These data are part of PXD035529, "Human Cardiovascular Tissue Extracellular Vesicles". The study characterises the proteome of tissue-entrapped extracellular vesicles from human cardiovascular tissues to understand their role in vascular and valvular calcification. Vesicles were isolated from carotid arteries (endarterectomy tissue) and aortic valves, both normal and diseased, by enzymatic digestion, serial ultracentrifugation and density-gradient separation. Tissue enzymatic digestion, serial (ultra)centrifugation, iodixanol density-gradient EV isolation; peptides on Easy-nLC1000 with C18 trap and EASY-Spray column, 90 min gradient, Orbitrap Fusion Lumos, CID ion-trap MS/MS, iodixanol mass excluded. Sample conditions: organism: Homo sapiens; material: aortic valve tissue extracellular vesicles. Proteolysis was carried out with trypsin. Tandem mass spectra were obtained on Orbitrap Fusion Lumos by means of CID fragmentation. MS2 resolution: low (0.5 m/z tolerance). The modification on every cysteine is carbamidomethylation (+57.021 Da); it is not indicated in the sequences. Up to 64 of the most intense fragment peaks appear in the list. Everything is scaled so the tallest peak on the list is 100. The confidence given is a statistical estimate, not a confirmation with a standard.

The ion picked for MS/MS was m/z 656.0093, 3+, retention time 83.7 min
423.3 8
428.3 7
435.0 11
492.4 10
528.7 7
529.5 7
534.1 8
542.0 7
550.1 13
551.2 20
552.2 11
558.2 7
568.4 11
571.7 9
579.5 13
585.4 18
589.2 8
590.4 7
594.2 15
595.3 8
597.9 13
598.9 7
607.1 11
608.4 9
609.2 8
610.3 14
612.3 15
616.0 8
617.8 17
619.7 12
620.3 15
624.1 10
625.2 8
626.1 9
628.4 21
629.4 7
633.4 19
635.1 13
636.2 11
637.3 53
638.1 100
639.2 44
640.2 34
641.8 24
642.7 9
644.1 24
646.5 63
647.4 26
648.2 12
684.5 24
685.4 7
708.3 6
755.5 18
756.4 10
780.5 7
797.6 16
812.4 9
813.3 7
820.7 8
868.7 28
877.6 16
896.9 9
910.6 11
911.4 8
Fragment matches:
550.1  y10^2
585.4  y11^2
635.1  b13^2
684.5  b6
685.4  b6 isotope
755.5  y6
756.4  y6 isotope
780.5  b7-NH3
797.6  b7
877.6  y16^2
910.6  b17^2
Assignment: VILPNFLANGGDGFQM(+31.99)IK
Match probability: 85%
Could also be: none of these (15%)
Formula: C89H140N22O26S | Share of listed intensity explained: 15% | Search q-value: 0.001 | Organism: Homo sapiens | Observed mass: 1965.006 Da | Order taken from the database: V1-I2, L3-F6, N9-D12, F14-I17